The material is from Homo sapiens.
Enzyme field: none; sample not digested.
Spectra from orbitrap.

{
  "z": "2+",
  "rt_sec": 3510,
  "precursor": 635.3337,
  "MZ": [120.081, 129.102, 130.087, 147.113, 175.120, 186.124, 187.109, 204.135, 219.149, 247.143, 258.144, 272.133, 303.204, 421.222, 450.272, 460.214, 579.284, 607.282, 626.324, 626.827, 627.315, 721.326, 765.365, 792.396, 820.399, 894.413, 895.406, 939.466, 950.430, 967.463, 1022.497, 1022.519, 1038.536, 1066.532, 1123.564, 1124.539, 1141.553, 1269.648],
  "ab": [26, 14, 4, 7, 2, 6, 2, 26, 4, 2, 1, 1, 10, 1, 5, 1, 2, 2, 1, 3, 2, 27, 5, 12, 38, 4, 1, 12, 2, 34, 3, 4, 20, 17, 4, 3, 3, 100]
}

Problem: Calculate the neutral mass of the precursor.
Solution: 1268.653 Da. Working: subtract the proton mass 1.00728 from the m/z, then multiply by 2.

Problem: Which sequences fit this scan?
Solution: RDSTFNVFVGK
Match probability: 99%

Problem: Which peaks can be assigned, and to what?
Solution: 147.113 y1; 204.135 y2; 303.204 y3; 450.272 y4; 272.133 b2; 460.214 b4; 607.282 b5; 721.326 b6; 820.399 b7; 967.463 b8; 1066.532 b9; 1123.564 b10; 129.102 y1-H2O; 130.087 y1-NH3; 186.124 y2-H2O; 187.109 y2-NH3; 950.430 b8-NH3; 792.396 a7; 939.466 a8; 1038.536 a9; 626.324 p-H2O++; 626.827 p-NH3++; 219.149 int VF-CO; 247.143 int VF; 120.081 immonium F

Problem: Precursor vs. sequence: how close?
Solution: By calculation the m/z is 635.3329, which means an error of +1.2 ppm.

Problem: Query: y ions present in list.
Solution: y1, y2, y3 and y4.

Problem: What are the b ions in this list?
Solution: b2, b4, b5, b6, b7, b8, b9 and b10.

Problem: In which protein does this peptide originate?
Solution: Peptidyl-prolyl cis-trans isomerase FKBP9 (FKBP9, O95302), residues 77 to 87.